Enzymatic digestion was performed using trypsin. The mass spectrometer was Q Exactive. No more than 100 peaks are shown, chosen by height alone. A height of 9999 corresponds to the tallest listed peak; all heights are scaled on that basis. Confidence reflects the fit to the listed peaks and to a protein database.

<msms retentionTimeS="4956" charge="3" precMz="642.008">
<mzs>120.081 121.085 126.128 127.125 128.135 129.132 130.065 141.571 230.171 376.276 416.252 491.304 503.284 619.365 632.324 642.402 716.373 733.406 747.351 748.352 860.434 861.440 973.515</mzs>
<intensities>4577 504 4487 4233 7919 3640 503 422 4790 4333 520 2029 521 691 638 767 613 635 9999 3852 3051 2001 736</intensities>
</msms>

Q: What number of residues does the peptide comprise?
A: The peptide has 12 residues.

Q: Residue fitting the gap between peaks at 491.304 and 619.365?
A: A residue mass of 128.059, that of glutamine (Q), matches the observed gap of 128.061.

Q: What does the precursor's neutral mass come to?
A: Applying (m/z − 1.00728) × 3 yields 1923.002 Da.

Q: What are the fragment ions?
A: 120.08 Imm-F | 121.09 Imm-F isotope | 126.13 tag reporter | 127.13 tag reporter | 128.14 tag reporter | 129.13 tag reporter | 230.17 intact tag | 376.28 y(1)+ | 416.25 b(1)+ | 491.30 y(2)+ | 503.28 b(2)+ | 619.37 y(3)+ | 632.32 b(3)+ | 716.37 y(4)-NH3+ | 733.41 y(4)+ | 747.35 b(4)+ | 748.35 b(4)+ isotope | 860.43 b(5)+ | 861.44 b(5)+ isotope | 973.52 b(6)+

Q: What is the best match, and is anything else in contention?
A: [TMT6plex]-WSEDILAFNQDK[TMT6plex], probability 99%

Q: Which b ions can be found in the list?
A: b1, b2, b3, b4, b5 and b6.